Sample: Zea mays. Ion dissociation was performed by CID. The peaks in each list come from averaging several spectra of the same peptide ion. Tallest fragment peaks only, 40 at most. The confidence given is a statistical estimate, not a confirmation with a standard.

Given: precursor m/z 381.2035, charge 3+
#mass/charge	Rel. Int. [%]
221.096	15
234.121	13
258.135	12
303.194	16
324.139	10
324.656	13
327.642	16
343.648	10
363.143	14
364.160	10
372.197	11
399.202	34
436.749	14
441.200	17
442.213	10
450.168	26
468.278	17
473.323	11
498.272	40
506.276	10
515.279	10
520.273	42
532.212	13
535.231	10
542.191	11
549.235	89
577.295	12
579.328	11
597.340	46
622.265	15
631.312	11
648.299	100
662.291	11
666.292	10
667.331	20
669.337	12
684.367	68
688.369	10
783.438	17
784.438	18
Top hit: ADATVSVVHSR
Probability: 99%
Elemental formula: C47H80N16O17
Calculated mass: 1140.5887 Da
Explained intensity: 25%
Backbone bonds with an ion: 5 of 10
Annotated peaks:
y3	399.20
y4	498.27
y5-18	579.33
y5	597.34
y6	684.37
y7	783.44